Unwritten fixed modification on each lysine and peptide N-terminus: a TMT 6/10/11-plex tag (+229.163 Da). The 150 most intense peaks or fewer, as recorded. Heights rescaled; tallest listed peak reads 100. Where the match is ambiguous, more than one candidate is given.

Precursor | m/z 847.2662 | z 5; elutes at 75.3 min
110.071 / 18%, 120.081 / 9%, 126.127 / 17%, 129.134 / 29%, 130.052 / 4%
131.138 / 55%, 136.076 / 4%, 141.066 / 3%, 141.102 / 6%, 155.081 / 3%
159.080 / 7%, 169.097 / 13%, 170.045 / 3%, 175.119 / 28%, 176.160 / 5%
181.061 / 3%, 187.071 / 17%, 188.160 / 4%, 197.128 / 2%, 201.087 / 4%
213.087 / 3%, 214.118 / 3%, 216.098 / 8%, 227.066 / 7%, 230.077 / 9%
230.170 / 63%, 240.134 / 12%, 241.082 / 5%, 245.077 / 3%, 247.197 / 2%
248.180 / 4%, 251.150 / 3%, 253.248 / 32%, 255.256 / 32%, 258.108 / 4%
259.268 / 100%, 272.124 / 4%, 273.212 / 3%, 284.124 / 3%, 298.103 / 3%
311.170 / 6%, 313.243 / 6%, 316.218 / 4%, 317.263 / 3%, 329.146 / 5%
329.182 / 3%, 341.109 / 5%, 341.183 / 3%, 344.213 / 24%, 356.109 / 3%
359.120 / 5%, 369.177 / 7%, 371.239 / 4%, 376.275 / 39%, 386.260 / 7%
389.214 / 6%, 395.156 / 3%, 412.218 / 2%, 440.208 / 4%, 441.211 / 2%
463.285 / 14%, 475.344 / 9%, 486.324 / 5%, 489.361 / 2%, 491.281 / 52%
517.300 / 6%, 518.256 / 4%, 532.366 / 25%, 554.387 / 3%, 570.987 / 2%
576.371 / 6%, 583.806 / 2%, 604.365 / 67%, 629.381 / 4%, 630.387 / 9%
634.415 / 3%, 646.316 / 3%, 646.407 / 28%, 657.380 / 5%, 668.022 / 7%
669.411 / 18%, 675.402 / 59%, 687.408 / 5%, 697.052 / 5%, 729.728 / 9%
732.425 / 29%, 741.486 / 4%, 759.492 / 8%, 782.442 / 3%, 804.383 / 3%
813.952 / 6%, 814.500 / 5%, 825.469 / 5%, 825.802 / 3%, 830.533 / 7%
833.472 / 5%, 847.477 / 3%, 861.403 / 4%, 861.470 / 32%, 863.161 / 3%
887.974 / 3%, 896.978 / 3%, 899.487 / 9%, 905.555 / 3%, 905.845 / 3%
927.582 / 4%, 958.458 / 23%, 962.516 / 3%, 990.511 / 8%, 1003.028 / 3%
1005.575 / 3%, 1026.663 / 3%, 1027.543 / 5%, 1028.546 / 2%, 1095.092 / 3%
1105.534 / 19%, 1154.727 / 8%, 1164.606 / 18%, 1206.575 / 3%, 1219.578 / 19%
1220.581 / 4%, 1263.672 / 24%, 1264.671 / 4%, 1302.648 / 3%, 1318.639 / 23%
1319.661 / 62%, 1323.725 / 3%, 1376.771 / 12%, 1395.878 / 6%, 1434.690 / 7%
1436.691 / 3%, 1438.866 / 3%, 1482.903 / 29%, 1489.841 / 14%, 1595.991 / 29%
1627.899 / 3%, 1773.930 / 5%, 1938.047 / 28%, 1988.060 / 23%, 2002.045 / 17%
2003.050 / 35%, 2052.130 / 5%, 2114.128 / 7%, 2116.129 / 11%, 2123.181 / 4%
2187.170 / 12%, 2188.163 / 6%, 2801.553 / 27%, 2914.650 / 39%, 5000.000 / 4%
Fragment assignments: 120.081 Imm-F, 126.127 reporter, 129.134 reporter, 131.138 reporter, 155.081 internal PG, 175.119 y1, 187.071 internal GE, 197.128 internal PV, 214.118 internal NV, 216.098 internal SQ, 227.066 internal ED-H2O, 230.077 internal DN, 230.170 cleaved tag, 245.077 internal ED, 258.108 internal QE, 311.170 internal ISQ-H2O, 316.218 a1, 329.146 internal DNV, 329.182 internal ISQ, 341.109 internal EDN-H2O, 344.213 b1, 359.120 internal EDN, 389.214 y3, 441.211 internal PGSAQ, 463.285 a2, 486.324 internal QK, 491.281 b2, 518.256 y4, 554.387 internal KPV, 576.371 a3, 604.365 b3, 646.316 y5, 669.411 internal PVKD, 675.402 b4, 732.425 b5, 782.442 y17+++, 804.383 y7, 833.472 a6, 861.403 y8, 861.470 b6, 958.458 y9, 962.516 a7, 990.511 b7, 1105.534 b8, 1206.575 y11, 1219.578 b9, 1220.581 b9 13C, 1318.639 b10, 1319.661 y12, 1434.690 y13, 1773.930 y14-H2O, 1988.060 y16, 2801.553 y21, 2914.650 y22
Candidate: NFLAGEEDNVISQIQKPVKDLTFPGSAQEVDR
Confidence in the match: 0.99
Competing matches: n/a
Modifications: only the fixed ones; Mass error: +5.0 ppm; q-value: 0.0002
Probable second peptide in the scan: GVMLGPDQHVILHM(+15.99)LDIAPAAEALNGVK (4+), giving 376.275 y1, 386.260 b2, 475.344 y2, 517.300 b3, 532.366 y3, 630.387 b4, 646.407 y4, 687.408 b5, 759.492 y5, 830.533 y6, 899.487 b7, 1027.543 b8, 1164.606 b9, 1263.672 b10, 1489.841 b12, 2002.045 b16

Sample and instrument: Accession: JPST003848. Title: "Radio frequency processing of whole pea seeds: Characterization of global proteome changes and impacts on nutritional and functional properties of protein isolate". Material from Lathyrus oleraceus subsp. oleraceus was analysed. Sample details: material: seed protein isolate. Protease used: trypsin. Instrument of acquisition: Q Exactive.